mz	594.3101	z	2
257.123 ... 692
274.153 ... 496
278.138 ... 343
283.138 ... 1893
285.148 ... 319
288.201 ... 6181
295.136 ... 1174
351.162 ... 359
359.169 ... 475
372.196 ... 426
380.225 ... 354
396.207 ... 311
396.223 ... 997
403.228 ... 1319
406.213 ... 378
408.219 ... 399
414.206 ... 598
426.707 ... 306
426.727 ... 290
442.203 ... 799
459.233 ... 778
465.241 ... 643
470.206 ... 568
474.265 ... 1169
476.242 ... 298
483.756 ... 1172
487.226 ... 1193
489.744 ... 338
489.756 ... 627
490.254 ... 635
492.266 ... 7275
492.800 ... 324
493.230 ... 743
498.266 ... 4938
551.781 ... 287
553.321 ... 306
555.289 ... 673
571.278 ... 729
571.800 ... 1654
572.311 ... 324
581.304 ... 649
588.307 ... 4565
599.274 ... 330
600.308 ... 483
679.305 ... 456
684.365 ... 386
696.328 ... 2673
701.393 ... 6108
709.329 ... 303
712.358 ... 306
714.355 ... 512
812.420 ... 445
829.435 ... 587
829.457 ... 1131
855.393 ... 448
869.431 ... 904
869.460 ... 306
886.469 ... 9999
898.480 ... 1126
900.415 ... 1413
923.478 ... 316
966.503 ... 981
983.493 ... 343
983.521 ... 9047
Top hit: [Carbamidomethyl]-FPGQLNADLR - 0.85
Modified residues: carbamidomethylation on the N-terminus
Error: -3.2 ppm
Precursor neutral mass: 1186.606 Da
Order taken from the database: L9-R10
Peak labels:
886.469,y8
983.521,y9
492.266,y9^2
288.201,y2
701.393,y6
588.307,y5
283.138,internal-PGQ
900.415,b8
403.228,y3
487.226,b4
483.756,y9-NH3^2
474.265,y4
829.457,y7
396.223,internal-PGQL
966.503,y9-NH3
869.431,y8-NH3
459.233,a4
571.278,y5-NH3
581.304,internal-PGQLNA
470.206,b4-NH3
714.355,b6
274.153,a2
600.308,b5
359.169,b3
812.420,y7-NH3
684.365,y6-NH3

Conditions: Origin (species): Homo sapiens. Digestion protease: trypsin.